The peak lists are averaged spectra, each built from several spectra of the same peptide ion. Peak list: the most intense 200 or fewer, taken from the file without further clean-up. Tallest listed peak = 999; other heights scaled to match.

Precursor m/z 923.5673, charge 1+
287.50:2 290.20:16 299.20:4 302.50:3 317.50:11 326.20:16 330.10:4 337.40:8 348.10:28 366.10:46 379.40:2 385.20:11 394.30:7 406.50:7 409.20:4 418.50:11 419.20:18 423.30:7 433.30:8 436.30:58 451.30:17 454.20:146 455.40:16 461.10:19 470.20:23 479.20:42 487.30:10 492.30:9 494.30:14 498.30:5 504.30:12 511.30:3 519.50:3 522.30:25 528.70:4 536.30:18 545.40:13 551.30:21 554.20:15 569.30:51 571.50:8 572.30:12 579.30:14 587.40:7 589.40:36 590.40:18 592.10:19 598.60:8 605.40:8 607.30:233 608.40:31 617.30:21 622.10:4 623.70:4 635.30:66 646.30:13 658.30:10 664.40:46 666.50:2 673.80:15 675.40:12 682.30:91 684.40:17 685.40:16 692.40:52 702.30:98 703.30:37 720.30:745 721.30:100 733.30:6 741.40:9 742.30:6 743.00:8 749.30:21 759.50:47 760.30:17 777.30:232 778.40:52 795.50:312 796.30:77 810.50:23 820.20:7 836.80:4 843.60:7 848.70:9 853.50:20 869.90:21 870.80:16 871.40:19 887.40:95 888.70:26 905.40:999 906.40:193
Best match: LKLDHLGK [0.99]
PTMs: none; Formula: C42H74N12O11; Calculated mass: 922.5600 Da; Matched intensity: 59%; Residues whose order the peaks leave open: L1-K2, L3-D4
Marked peaks: y4 (454.20) | y6 (682.30) | b5 (607.30) | b6 (720.30) | b7 (777.30) | b6-H2O (702.30) | prec-H2O (905.40) | y4 13C (455.40) | b5 13C (608.40) | b6-H2O 13C (703.30) | b6 13C (721.30) | b7 13C (778.40)

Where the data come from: Derived from Escherichia coli. Fragmentation | CID. Fragment tolerance: 0.5 m/z.